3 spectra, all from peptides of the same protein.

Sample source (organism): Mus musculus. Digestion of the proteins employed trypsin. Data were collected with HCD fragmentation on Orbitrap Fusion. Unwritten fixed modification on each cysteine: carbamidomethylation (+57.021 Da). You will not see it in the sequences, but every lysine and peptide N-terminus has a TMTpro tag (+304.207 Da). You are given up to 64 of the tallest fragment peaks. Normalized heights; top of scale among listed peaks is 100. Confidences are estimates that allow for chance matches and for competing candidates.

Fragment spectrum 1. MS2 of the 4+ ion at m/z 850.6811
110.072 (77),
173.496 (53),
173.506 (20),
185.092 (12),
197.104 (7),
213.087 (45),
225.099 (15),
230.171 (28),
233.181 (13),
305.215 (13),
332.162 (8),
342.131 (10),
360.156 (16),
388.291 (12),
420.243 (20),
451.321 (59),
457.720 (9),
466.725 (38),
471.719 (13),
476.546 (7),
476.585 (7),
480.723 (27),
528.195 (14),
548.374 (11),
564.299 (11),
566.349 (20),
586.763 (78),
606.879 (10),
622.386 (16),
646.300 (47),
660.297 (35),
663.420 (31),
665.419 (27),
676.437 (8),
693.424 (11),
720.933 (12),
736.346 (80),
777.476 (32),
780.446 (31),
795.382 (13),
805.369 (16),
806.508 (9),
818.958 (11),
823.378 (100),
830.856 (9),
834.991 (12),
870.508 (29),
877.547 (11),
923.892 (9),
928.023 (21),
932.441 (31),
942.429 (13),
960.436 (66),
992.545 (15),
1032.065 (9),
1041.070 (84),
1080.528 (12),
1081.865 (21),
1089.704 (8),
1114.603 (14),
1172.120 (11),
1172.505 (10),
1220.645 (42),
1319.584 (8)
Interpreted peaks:
y1 +K	451.321
y2 +D	566.349
y3 +V	665.419
y4 +D	780.446
y5²⁺ +K	606.879
y6²⁺ +L	663.420
y7²⁺ +D	720.933
y8²⁺ +I	777.476
y9²⁺ +D	834.991
y10²⁺ +A	870.508
y11²⁺ +D	928.023
y12²⁺ +E	992.545
y13²⁺ +P	1041.070
y14²⁺ +F	1114.603
y15²⁺ +D	1172.120
y16²⁺ +P	1220.645
b1 +D	420.243
b3 +GS	564.299
b5 +GD	736.346
b6 +S	823.378
b7 +H	960.436
b7²⁺	480.723
b9²⁺ +PD	586.763
b10 +F	1319.584
b10²⁺	660.297
b13²⁺ +PED	830.856
b15²⁺ +AD	923.892
y13-H2O²⁺	1032.065
b6-H2O	805.369
b7-H2O	942.429
b7-H2O²⁺	471.719
a6	795.382
a7	932.441
int. PD-CO	185.092
int. SH-CO	197.104
int. PD	213.087
int. SH	225.099
int. PED	342.131
int. PDF	360.156
int. PEDAD	528.195
H immonium	110.072
intact tag	305.215
Match: DGSGDSHPDFPEDADIDLKDVDK (very strong)

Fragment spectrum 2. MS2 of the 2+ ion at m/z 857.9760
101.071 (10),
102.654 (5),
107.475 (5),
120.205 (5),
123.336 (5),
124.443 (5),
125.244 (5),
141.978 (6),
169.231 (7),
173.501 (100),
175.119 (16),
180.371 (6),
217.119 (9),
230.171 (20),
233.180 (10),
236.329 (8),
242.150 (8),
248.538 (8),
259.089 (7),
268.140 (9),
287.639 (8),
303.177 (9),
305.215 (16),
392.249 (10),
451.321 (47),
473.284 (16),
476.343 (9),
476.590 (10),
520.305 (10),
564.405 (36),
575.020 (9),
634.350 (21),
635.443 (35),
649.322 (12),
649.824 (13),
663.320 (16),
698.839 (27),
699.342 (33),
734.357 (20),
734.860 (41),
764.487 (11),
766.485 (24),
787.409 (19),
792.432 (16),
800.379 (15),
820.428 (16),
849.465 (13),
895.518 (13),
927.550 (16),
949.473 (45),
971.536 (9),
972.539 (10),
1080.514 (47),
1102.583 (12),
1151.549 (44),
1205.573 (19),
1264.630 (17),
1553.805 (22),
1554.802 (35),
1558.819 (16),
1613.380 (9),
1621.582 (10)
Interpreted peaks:
y1 +K	451.321
y2 +I	564.405
y3 +A	635.443
y4 +M	766.485
b1 +S	392.249
b2 +Q	520.305
b3 +N	634.350
b4 +W	820.428
b5 +E	949.473
b6 +M	1080.514
b7 +A	1151.549
b8 +I	1264.630
a4	792.432
prec-NH3²⁺	849.465
Q immonium	101.071
intact tag	305.215
Match: SQNWEMAIK (very strong)

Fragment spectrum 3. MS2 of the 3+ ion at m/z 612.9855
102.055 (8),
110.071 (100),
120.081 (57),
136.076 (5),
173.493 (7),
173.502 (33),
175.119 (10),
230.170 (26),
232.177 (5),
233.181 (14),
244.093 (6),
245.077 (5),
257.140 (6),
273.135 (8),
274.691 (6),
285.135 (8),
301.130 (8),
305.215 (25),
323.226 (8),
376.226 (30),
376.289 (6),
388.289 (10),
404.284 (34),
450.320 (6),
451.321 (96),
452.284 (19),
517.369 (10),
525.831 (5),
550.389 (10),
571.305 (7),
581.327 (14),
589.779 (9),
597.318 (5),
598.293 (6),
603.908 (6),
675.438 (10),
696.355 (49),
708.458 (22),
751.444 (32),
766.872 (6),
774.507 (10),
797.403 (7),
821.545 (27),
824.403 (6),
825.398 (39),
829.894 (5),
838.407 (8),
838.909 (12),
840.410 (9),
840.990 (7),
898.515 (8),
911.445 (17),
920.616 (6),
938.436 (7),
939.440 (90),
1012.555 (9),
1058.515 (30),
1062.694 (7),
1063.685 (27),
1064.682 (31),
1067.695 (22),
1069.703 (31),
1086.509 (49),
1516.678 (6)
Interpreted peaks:
y1 +K	451.321
y3 +HY	751.444
y3²⁺	376.226
y4 +F	898.515
y5 +N	1012.555
y6²⁺ +E	571.305
b1 +F	452.284
b2 +E	581.327
b3 +D	696.355
b4 +E	825.398
b5 +N	939.440
b6 +F	1086.509
a4	797.403
a5	911.445
a6	1058.515
int. EN	244.093
int. ED	245.077
int. FH-CO	257.140
int. HY-CO	273.135
int. FH	285.135
int. HY	301.130
E immonium	102.055
H immonium	110.071
F immonium	120.081
Y immonium	136.076
intact tag	305.215
Match: FEDENFHYK (very strong)

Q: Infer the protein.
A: Peptidyl-prolyl cis-trans isomerase D (Ppid, Q9CR16).

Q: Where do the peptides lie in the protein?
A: FEDENFHYK (103-111), DGSGDSHPDFPEDADIDLKDVDK (196-218), SQNWEMAIK (236-244).

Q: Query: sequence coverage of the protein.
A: Residue count: 41 covered of 370 total (11%).